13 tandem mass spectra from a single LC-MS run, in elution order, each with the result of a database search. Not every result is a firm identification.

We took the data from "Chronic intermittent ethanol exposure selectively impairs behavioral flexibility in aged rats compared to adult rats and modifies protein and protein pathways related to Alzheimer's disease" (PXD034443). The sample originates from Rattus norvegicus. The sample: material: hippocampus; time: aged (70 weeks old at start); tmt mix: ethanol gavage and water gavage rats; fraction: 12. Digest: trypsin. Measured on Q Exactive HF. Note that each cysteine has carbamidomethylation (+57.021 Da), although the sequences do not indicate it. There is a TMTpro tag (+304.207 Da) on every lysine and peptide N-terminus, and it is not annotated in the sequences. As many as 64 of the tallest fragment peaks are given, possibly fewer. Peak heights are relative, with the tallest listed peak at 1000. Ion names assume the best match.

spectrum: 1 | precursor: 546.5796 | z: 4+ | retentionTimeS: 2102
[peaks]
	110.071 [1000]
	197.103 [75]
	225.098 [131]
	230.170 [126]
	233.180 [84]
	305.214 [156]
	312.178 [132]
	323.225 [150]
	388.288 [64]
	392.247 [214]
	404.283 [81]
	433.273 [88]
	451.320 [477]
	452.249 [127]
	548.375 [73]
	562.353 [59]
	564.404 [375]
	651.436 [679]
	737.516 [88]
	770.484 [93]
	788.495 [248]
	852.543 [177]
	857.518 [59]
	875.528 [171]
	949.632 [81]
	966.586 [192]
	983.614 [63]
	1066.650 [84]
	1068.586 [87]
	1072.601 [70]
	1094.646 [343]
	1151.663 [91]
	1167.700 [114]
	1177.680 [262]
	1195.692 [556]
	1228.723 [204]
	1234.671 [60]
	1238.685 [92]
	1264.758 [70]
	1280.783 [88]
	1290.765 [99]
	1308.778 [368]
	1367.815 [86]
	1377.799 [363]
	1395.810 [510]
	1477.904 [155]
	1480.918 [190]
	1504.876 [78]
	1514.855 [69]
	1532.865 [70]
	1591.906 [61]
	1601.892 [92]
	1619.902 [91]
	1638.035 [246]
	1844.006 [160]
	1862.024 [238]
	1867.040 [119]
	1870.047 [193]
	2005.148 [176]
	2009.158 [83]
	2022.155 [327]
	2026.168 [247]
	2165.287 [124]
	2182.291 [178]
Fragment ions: 451.320 is y1 +K, 564.404 is y2 +L, 651.436 is y3 +S, 788.495 is y4 +H, 875.528 is y5 +S, 737.516 is b1 +K, 852.543 is b2 +D, 966.586 is b3 +N, 1094.646 is b4 +Q, 1195.692 is b5 +T, 1308.778 is b6 +L, 1395.810 is b7 +S, 1532.865 is b8 +H, 1619.902 is b9 +S, 770.484 is y4-H2O, 857.518 is y5-H2O, 1177.680 is b5-H2O, 1290.765 is b6-H2O, 1377.799 is b7-H2O, 1514.855 is b8-H2O, 1601.892 is b9-H2O, 1066.650 is a4, 1167.700 is a5, 1280.783 is a6, 1367.815 is a7, 1504.876 is a8, 1591.906 is a9, 197.103 is int SH-CO, 225.098 is int SH, 110.071 is immonium H, 305.214 is whole tag
Interpretation: KDNQTLSHSLK
Probability correct: 99%
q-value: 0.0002 | Residues the ladder does not order: none

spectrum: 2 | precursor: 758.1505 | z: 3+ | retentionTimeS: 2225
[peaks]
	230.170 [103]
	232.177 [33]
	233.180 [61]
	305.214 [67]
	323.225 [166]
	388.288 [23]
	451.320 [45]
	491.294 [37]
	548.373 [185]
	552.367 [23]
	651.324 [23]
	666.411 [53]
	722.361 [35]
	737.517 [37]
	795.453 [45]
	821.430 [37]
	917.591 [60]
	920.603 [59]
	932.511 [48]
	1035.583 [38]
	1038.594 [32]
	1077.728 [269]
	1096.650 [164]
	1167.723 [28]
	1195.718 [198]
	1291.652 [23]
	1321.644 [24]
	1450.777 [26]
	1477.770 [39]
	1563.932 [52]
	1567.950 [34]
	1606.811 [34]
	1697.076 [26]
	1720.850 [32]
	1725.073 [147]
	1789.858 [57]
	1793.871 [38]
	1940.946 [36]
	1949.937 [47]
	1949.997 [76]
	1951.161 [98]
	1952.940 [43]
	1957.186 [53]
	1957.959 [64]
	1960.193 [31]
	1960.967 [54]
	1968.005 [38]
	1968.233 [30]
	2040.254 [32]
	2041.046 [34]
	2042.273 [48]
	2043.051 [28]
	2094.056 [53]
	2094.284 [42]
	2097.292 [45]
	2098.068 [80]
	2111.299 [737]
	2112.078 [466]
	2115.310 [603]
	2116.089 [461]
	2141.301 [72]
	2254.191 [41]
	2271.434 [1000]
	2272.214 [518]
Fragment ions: 451.320 is y1 +K, 548.373 is y2 +P, 1077.728 is y4 +PK, 737.517 is b1 +K, 1096.650 is b4 +TEE, 1195.718 is b5 +V, 1725.073 is b7 +PK, 1167.723 is a5, 1697.076 is a7, 305.214 is whole tag
Interpretation: KTEEVPKPK
Probability correct: 90%
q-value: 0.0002 | Residues the ladder does not order: T2-E4, P6-K7

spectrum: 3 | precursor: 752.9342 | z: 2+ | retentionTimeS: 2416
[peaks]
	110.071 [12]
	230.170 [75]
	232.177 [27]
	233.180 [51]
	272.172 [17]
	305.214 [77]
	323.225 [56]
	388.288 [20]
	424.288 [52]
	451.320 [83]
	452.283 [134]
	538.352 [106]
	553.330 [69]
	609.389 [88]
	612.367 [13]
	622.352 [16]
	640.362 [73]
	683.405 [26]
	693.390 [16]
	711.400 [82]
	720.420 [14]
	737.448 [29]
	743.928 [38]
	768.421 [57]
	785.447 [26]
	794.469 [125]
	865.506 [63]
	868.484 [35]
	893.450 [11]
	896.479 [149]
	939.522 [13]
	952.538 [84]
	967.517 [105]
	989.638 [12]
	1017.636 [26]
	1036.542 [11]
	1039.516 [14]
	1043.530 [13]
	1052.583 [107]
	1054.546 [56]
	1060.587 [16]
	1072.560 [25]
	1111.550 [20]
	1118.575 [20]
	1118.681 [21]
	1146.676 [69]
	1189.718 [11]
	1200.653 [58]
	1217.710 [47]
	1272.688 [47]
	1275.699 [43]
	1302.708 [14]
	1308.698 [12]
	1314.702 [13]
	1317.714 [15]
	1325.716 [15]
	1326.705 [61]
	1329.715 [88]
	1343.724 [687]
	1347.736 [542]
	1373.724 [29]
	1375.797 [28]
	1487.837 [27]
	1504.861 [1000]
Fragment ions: 451.320 is y1 +K, 538.352 is y2 +S, 609.389 is y3 +A, 737.448 is y4 +Q, 794.469 is y5 +G, 865.506 is y6 +A, 952.538 is y7 +S, 452.283 is b1 +F, 553.330 is b2 +T, 640.362 is b3 +S, 711.400 is b4 +A, 768.421 is b5 +G, 896.479 is b6 +Q, 967.517 is b7 +A, 1054.546 is b8 +S, 720.420 is y4-NH3, 622.352 is b3-H2O, 693.390 is b4-H2O, 1036.542 is b8-H2O, 424.288 is a1, 612.367 is a3, 683.405 is a4, 868.484 is a6, 939.522 is a7, 743.928 is prec-H2O(2+), 1504.861 is prec, 305.214 is whole tag
Interpretation: FTSAGQASK
Probability correct: 99%
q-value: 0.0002 | Residues the ladder does not order: none

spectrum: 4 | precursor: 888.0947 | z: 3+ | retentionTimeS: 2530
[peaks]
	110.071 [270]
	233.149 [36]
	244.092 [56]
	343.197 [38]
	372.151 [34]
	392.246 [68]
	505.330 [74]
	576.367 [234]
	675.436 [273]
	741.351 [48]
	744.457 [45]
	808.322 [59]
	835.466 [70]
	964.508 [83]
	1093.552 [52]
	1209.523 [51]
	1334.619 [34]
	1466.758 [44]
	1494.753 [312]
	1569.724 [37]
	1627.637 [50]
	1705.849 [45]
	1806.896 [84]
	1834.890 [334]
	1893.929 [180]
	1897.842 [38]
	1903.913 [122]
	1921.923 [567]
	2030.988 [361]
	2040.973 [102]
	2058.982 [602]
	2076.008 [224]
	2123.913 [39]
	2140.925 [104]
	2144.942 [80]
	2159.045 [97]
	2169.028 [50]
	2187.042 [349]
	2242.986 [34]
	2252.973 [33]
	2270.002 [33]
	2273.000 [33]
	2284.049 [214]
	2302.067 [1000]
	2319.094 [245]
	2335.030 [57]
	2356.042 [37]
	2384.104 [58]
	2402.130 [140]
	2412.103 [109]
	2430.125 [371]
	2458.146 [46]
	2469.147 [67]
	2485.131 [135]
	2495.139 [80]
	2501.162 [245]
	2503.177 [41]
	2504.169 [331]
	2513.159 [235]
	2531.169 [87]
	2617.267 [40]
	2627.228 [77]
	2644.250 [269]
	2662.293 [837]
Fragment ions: 233.149 is y2 +TL, 741.351 is y6, 1569.724 is y15, 392.246 is b1 +S, 505.330 is b2 +L, 576.367 is b3 +A, 675.436 is b4 +V, 835.466 is b5 +C, 964.508 is b6 +E, 1093.552 is b7 +E, 1494.753 is b11, 1705.849 is b14 +PGG, 1834.890 is b15 +E, 1921.923 is b16 +S, 2058.982 is b17 +H, 2187.042 is b18 +Q, 2302.067 is b19 +D, 2430.125 is b20 +Q, 2531.169 is b21 +T, 343.197 is y3-H2O, 2140.925 is y20-NH3, 1903.913 is b16-H2O, 2040.973 is b17-H2O, 2169.028 is b18-H2O, 2284.049 is b19-H2O, 2412.103 is b20-H2O, 2513.159 is b21-H2O, 1466.758 is a11, 1806.896 is a15, 1893.929 is a16, 2030.988 is a17, 2159.045 is a18, 2402.130 is a20, 2503.177 is a21, 244.092 is int QD, 372.151 is int QDQ, 110.071 is immonium H
Interpretation: SLAVCEESSARPGGESHQDQTL
Probability correct: 99%
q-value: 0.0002 | Residues the ladder does not order: S8-R11, P12-G14

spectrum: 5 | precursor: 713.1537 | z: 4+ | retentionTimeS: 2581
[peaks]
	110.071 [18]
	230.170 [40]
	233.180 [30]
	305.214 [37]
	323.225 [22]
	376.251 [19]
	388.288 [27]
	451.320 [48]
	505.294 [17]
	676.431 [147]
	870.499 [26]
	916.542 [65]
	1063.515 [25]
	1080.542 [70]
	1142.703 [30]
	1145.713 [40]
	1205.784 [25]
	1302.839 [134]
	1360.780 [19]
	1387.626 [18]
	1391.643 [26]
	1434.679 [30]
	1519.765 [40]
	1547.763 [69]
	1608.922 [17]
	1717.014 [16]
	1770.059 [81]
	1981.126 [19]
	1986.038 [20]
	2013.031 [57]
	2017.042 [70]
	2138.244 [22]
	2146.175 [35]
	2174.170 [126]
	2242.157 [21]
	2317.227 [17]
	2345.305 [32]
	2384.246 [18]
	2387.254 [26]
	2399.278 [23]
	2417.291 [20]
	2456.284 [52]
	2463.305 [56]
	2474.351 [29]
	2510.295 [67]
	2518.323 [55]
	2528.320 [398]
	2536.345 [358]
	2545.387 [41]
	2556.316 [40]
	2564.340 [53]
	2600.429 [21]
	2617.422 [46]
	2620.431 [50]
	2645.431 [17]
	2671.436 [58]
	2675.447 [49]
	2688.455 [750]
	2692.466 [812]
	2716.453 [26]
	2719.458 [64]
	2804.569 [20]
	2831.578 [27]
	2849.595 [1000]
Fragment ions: 451.320 is y1 +K, 676.431 is y3 +PQ, 1205.784 is y5 +PK, 1302.839 is y6 +P, 1770.059 is y10, 2345.305 is y15, 2474.351 is y16 +E, 376.251 is b1 +A, 505.294 is b2 +E, 1080.542 is b7, 1434.679 is b10 +PPC, 1547.763 is b11 +L, 2174.170 is b14 +PPK, 2399.278 is b16 +PQ, 1063.515 is b7-NH3, 1519.765 is a11, 2146.175 is a14, 2849.595 is prec, 305.214 is whole tag
Interpretation: AECGTTRPPCLPPKPQK
Probability correct: 99%
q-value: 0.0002 | Residues the ladder does not order: C3-R7, P8-C10, P13-K14, P15-Q16

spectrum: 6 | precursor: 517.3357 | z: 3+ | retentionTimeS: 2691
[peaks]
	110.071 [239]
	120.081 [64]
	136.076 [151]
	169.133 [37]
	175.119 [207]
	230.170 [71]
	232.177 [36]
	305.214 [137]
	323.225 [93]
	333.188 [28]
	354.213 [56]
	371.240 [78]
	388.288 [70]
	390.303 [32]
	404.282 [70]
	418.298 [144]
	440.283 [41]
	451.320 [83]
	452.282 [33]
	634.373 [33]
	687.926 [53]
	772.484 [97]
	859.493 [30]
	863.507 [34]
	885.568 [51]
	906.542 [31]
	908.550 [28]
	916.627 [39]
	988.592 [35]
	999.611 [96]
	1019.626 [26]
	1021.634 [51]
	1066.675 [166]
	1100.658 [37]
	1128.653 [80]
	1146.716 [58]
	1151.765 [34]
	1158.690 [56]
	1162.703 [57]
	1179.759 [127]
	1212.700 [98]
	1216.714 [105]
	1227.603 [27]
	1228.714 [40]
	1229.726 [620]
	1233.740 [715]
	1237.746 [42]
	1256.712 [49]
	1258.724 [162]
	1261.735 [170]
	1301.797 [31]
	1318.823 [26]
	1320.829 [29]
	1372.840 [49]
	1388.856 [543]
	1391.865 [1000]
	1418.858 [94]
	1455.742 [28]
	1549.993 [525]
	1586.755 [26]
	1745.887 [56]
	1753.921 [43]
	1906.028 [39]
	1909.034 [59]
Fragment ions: 175.119 is y1 +R, 371.240 is y3 +PV, 916.627 is y5 +KI, 1146.716 is y7 +TE, 404.282 is b1 +V, 634.373 is b3 +TE, 1066.675 is b4 +K, 1179.759 is b5 +I, 354.213 is y3-NH3, 1151.765 is a5, 1549.993 is prec, 305.214 is whole tag
Interpretation: VTEKIPVR
Probability correct: 90%
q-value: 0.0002 | Residues the ladder does not order: T2-E3, P6-V7

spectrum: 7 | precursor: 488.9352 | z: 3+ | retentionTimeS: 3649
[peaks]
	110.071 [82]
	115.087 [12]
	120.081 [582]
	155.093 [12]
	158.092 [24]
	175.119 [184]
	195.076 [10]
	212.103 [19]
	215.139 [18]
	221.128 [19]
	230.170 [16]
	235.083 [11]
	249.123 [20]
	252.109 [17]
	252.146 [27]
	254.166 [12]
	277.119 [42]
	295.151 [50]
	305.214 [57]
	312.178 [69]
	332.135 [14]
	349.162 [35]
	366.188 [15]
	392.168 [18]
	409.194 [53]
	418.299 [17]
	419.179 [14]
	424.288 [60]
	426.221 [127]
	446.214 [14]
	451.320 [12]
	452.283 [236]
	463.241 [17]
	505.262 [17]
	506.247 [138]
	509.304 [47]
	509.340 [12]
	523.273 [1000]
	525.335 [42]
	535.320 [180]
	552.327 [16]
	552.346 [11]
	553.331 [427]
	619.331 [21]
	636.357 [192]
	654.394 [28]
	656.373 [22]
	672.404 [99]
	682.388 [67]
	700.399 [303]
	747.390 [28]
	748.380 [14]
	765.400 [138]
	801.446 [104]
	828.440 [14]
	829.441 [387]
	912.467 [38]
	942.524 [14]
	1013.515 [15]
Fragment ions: 175.119 is y1 +R, 312.178 is y2 +H, 426.221 is y3 +N, 523.273 is y4 +P, 636.357 is y5 +L, 765.400 is y6 +E, 912.467 is y7 +F, 1013.515 is y8 +T, 452.283 is b1 +F, 553.331 is b2 +T, 700.399 is b3 +F, 829.441 is b4 +E, 942.524 is b5 +L, 158.092 is y1-NH3, 295.151 is y2-NH3, 409.194 is y3-NH3, 505.262 is y4-H2O, 506.247 is y4-NH3, 619.331 is y5-NH3, 747.390 is y6-H2O, 748.380 is y6-NH3, 535.320 is b2-H2O, 682.388 is b3-H2O, 424.288 is a1, 525.335 is a2, 672.404 is a3, 801.446 is a4, 212.103 is int PN, 221.128 is int TF-CO, 249.123 is int TF, 252.109 is int NH, 277.119 is int FE, 349.162 is int PNH, 110.071 is immonium H, 120.081 is immonium F, 305.214 is whole tag
Interpretation: FTFELPNHR
Probability correct: 99%
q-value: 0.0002 | Residues the ladder does not order: none

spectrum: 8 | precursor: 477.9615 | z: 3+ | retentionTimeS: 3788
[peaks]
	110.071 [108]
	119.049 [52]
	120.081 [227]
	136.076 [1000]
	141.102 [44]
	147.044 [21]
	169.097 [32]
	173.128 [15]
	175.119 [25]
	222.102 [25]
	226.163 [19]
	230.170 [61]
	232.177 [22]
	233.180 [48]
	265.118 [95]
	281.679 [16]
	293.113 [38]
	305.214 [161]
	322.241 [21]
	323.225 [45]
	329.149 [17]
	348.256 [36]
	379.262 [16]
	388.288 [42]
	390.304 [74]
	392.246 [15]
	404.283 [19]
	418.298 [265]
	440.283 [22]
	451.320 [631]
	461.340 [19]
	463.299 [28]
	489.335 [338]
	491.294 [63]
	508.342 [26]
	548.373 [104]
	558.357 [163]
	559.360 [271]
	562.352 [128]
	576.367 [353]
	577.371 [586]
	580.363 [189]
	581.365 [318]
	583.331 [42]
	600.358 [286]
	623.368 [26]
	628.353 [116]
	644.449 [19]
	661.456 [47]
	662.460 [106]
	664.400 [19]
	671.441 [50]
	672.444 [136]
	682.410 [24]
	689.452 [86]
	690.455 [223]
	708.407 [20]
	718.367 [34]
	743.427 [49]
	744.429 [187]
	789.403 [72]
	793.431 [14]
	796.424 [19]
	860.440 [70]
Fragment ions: 451.320 is y1 +K, 226.163 is y1(2+), 580.363 is y2 +E, 743.427 is y3 +Y, 418.298 is b1 +L, 489.335 is b2 +A, 576.367 is b3 +S, 689.452 is b4 +I, 562.352 is y2-H2O, 281.679 is y2-H2O(2+), 558.357 is b3-H2O, 671.441 is b4-H2O, 390.304 is a1, 461.340 is a2, 548.373 is a3, 661.456 is a4, 265.118 is int YE-CO, 293.113 is int YE, 136.076 is immonium Y, 305.214 is whole tag
Interpretation: LASIYEK
Probability correct: 50%
Other contenders: LASLYEK, 50%

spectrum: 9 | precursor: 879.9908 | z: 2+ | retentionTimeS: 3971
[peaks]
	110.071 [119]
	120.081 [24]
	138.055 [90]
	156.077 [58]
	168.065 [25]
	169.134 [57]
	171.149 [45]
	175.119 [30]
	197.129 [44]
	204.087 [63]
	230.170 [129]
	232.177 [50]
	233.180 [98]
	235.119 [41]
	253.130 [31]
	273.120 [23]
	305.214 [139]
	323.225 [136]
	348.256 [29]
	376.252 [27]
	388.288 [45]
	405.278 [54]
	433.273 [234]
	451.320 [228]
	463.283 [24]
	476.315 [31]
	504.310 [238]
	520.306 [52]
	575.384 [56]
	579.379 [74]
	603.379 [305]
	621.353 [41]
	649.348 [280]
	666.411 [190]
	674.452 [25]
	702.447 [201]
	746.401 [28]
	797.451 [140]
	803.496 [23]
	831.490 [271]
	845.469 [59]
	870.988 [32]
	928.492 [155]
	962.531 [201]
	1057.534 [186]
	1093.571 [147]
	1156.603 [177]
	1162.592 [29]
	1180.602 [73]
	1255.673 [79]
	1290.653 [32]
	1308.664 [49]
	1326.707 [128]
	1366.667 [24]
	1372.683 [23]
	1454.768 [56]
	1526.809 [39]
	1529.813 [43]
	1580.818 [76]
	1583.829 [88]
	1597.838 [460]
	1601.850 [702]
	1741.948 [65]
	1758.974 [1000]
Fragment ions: 451.320 is y1 +K, 579.379 is y2 +Q, 666.411 is y3 +S, 797.451 is y4 +M, 928.492 is y5 +M, 1057.534 is y6 +E, 1156.603 is y7 +V, 1255.673 is y8 +V, 1326.707 is y9 +A, 433.273 is b1 +Q, 504.310 is b2 +A, 603.379 is b3 +V, 702.447 is b4 +V, 831.490 is b5 +E, 962.531 is b6 +M, 1093.571 is b7 +M, 1180.602 is b8 +S, 1308.664 is b9 +Q, 1162.592 is b8-H2O, 1290.653 is b9-H2O, 405.278 is a1, 476.315 is a2, 575.384 is a3, 674.452 is a4, 803.496 is a5, 870.988 is prec-H2O(2+), 1758.974 is prec, 305.214 is whole tag
Interpretation: QAVVEMMSQK
Probability correct: 99%
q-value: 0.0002 | Residues the ladder does not order: none

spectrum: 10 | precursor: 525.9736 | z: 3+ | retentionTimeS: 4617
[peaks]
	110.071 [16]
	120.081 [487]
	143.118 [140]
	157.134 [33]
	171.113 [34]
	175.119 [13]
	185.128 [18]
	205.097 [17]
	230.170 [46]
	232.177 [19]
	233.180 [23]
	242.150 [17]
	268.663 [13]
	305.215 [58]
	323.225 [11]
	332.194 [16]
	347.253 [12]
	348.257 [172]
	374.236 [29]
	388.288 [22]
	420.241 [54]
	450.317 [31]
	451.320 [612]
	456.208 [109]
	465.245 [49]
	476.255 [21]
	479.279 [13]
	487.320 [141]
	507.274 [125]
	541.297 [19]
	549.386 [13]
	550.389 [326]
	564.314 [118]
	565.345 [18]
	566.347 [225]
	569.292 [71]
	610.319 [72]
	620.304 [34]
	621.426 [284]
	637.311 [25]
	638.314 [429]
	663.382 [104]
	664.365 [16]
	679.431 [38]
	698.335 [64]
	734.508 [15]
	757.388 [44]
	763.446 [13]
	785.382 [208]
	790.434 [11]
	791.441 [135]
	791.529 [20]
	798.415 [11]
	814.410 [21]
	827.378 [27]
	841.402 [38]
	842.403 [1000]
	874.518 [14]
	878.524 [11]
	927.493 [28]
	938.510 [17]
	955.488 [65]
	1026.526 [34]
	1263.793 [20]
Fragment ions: 451.320 is y1 +K, 550.389 is y2 +V, 621.426 is y3 +A, 734.508 is y4 +I, 791.529 is y5 +G, 420.241 is b1 +D, 507.274 is b2 +S, 638.314 is b3 +M, 785.382 is b4 +F, 842.403 is b5 +G, 955.488 is b6 +I, 1026.526 is b7 +A, 620.304 is b3-H2O, 479.279 is a2, 610.319 is a3, 757.388 is a4, 814.410 is a5, 927.493 is a6, 143.118 is int GI-CO, 157.134 is int IA-CO, 171.113 is int GI, 185.128 is int IA, 205.097 is int FG, 242.150 is int GIA, 120.081 is immonium F, 305.215 is whole tag
Interpretation: DSMFGIAVK
Probability correct: 99%
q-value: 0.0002 | Residues the ladder does not order: none

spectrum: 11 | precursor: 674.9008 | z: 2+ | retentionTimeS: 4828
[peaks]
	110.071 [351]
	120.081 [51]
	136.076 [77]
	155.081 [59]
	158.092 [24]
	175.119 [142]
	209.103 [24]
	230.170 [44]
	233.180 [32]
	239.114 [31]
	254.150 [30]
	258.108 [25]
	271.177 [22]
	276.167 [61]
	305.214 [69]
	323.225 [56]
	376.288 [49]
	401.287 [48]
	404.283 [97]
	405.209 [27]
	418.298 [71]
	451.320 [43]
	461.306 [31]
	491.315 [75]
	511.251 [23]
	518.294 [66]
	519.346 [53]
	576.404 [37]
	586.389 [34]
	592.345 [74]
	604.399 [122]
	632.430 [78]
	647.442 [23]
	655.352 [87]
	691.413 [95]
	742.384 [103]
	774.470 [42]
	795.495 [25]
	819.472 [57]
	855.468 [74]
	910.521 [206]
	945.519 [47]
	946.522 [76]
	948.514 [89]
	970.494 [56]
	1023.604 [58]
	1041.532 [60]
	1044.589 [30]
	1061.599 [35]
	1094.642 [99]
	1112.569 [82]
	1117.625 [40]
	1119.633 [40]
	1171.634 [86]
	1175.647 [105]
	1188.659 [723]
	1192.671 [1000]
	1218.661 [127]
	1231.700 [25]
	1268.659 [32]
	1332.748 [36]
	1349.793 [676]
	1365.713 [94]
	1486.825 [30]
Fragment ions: 175.119 is y1 +R, 401.287 is y3 +LL, 945.519 is y8, 404.283 is b1 +V, 461.306 is b2 +G, 592.345 is b3 +M, 691.413 is b4 +V, 819.472 is b5 +Q, 948.514 is b6 +E, 1061.599 is b7 +L, 158.092 is y1-NH3, 271.177 is y2-NH3, 376.288 is a1, 305.214 is whole tag
Interpretation: VGMVQELLR
Probability correct: 90%
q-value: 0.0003 | Residues the ladder does not order: none
Likely co-fragmented peptide: LTLYDIAHTPGVAADLSHIETR, 4+, precursor 675.12. Ions: 276.167 is y2, 405.209 is y3, 518.294 is y4, 519.346 is b2, 632.430 is b3, 655.352 is y5, 742.384 is y6, 795.495 is b4, 855.468 is y7, 910.521 is b5, 970.494 is y8, 1023.604 is b6, 1041.532 is y9, 1094.642 is b7, 1112.569 is y10, 1231.700 is b8, 1268.659 is y12, 1332.748 is b9, 1365.713 is y13, 1486.825 is b11

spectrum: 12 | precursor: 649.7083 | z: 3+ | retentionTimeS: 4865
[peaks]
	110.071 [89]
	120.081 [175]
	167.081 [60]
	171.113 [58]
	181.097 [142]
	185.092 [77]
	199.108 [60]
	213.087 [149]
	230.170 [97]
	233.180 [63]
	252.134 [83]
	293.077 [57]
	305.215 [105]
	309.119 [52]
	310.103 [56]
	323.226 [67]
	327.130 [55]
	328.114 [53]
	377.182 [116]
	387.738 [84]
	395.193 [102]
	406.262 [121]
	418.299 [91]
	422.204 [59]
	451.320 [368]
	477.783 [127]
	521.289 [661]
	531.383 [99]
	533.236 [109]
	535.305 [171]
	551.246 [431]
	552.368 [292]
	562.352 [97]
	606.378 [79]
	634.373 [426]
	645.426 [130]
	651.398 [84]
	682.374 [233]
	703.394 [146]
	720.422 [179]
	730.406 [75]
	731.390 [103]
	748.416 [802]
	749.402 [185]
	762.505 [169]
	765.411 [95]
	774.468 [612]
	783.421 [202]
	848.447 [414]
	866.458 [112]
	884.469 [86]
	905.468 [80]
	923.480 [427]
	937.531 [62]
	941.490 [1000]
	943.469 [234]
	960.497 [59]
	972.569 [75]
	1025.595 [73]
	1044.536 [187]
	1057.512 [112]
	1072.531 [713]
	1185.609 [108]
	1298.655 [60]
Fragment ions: 451.320 is y1 +K, 552.368 is y2 +T, 762.505 is y4 +LP, 406.262 is b1 +T, 535.305 is b2 +E, 682.374 is b3 +F, 783.421 is b4 +T, 884.469 is b5 +T, 941.490 is b6 +G, 1072.531 is b7 +M, 1185.609 is b8 +I, 765.411 is b4-H2O, 866.458 is b5-H2O, 923.480 is b6-H2O, 1044.536 is a7, 120.081 is immonium F, 305.215 is whole tag
Interpretation: TEFTTGMILPTK
Probability correct: 99%
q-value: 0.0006 | Residues the ladder does not order: L9-P10

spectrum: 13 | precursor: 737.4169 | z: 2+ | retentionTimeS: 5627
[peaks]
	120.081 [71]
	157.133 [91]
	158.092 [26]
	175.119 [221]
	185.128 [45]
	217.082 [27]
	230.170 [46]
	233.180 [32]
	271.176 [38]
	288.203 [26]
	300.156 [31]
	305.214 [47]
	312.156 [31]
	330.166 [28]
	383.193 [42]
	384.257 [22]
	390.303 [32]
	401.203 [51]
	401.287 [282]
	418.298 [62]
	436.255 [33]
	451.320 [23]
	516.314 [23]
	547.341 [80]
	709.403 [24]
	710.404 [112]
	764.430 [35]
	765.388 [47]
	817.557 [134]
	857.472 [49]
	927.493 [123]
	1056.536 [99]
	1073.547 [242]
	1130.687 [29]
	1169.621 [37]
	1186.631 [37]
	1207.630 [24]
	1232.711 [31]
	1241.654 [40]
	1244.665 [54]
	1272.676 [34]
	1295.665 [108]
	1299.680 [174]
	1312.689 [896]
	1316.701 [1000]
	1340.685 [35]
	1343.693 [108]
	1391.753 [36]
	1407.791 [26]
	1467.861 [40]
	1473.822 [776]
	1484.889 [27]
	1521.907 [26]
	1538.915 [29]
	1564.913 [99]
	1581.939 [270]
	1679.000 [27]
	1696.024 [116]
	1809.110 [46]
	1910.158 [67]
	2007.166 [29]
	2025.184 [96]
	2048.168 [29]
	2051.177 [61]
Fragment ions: 175.119 is y1 +R, 288.203 is y2 +L, 401.287 is y3 +I, 516.314 is y4 +D, 764.430 is y6 +FT, 927.493 is y7 +Y, 1056.536 is y8 +E, 418.298 is b1 +L, 547.341 is b2 +E, 710.404 is b3 +Y, 857.472 is b4 +F, 1073.547 is b6 +TD, 1186.631 is b7 +I, 158.092 is y1-NH3, 271.176 is y2-NH3, 384.257 is y3-NH3, 390.303 is a1, 1473.822 is prec, 312.156 is int TDI-H2O, 330.166 is int TDI, 120.081 is immonium F, 305.214 is whole tag
Interpretation: LEYFTDILR
Probability correct: 99%
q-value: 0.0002 | Residues the ladder does not order: none